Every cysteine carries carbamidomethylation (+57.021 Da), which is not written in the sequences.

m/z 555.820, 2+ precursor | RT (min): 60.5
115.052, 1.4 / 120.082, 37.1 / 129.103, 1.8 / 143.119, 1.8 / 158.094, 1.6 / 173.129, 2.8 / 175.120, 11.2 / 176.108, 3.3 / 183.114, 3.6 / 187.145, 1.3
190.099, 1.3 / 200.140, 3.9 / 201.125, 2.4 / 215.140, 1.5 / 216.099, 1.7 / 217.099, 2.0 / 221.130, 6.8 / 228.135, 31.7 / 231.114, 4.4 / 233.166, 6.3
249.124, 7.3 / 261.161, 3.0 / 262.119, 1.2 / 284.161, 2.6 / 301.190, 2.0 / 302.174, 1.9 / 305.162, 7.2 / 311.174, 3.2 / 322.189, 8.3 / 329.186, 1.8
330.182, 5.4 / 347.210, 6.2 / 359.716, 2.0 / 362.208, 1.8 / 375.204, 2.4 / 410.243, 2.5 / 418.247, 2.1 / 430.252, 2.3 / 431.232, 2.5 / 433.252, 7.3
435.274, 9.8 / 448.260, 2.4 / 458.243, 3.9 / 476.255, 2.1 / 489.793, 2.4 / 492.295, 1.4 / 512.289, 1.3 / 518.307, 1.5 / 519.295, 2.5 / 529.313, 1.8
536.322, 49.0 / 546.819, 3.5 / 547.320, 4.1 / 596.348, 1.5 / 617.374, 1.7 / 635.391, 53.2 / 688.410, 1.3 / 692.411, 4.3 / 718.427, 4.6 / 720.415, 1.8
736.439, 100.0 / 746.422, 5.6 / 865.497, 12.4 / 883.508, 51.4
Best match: GGLFTVTLFR - almost certain
Formula: C53H83N13O13
Calculated mass: 1109.6233 Da
Source protein: V-type proton ATPase subunit C 2 (ATP6V1C2, Q8NEY4)
Residues: 221-230
Taxon: Homo sapiens
Precursor neutral mass: 1109.625 Da
Order taken from the database: none
Ions assigned:
| m/z | ion |
|---|---|
| 115.05 | b(2) |
| 120.08 | imm F |
| 158.09 | y(1)-NH3 |
| 173.13 | TV-CO internal |
| 175.12 | y(1) |
| 183.11 | TV-H2O internal |
| 187.15 | TL-CO internal |
| 200.14 | a(3) |
| 201.13 | TV internal |
| 215.14 | TL internal |
| 221.13 | FT-CO internal |
| 228.14 | b(3) |
| 231.11 | FT-H2O internal |
| 233.17 | LF-CO internal |
| 249.12 | FT internal |
| 261.16 | LF internal |
| 284.16 | TVT-H2O internal |
| 302.17 | TVT internal |
| 305.16 | y(2)-NH3 |
| 322.19 | y(2) |
| 347.21 | a(4) |
| 359.72 | y(6)-H2O^2+ |
| 362.21 | LFT internal |
| 375.20 | b(4) |
| 418.25 | y(3)-NH3 |
| 433.25 | y(7)-H2O^2+ |
| 435.27 | y(3) |
| 448.26 | a(5) |
| 458.24 | b(5)-H2O |
| 476.26 | b(5) |
| 489.79 | y(8)-H2O^2+ |
| 518.31 | y(4)-H2O |
| 519.30 | y(4)-NH3 |
| 536.32 | y(4) |
| 546.82 | precursor-H2O^2+ |
| 547.32 | precursor-H2O^2+ M+1 |
| 617.37 | y(5)-H2O |
| 635.39 | y(5) |
| 718.43 | y(6)-H2O |
| 736.44 | y(6) |
| 865.50 | y(7)-H2O |
| 883.51 | y(7) |

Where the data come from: The biological material was derived from Homo sapiens. Precursors were fragmented using HCD.